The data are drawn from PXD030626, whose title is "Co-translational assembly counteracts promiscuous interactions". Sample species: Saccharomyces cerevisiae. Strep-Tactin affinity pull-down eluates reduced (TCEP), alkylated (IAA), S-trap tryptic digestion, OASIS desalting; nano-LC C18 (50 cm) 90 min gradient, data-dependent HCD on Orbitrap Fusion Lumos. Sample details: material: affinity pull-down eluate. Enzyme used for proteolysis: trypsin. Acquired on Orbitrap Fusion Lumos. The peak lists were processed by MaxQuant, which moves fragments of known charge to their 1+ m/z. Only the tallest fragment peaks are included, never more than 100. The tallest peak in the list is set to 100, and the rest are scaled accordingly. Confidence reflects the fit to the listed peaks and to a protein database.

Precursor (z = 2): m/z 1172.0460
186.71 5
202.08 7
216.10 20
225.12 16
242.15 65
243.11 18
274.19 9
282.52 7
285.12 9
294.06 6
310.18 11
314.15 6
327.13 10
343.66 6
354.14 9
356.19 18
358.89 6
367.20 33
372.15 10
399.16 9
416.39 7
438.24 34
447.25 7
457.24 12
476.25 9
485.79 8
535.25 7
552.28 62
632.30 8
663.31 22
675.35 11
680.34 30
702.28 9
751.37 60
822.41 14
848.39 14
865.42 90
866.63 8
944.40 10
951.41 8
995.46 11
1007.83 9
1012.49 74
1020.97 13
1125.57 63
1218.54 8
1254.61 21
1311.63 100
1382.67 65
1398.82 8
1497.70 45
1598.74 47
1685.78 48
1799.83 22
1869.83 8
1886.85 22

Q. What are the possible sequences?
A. LQNTSNSTDAGELFNAQNAGYK
Certainty: 99%

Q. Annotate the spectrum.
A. 202.08 [int(SN)], 216.10 [int(NT)], 225.12 [b2-NH3], 242.15 [b2], 243.11 [int(QN)], 310.18 [y2], 314.15 [int(NAQ)], 356.19 [b3], 367.20 [y3], 438.24 [y4], 457.24 [b4], 535.25 [y5-NH3], 552.28 [y5], 663.31 [y6-NH3], 680.34 [y6], 751.37 [y7], 848.39 [y8-NH3], 865.42 [y8], 944.40 [b9-NH3], 995.46 [y9-NH3], 1012.49 [y9], 1125.57 [y10], 1254.61 [y11], 1311.63 [y12], 1382.67 [y13], 1497.70 [y14], 1598.74 [y15], 1685.78 [y16], 1799.83 [y17], 1869.83 [y18-NH3], 1886.85 [y18]

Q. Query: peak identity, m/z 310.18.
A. m/z 310.18 is assigned as y2, that is, the last 2 residues (YK), charge 1+.

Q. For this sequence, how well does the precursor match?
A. Compared with the calculated m/z (1172.0460), the error amounts to 0.0 ppm.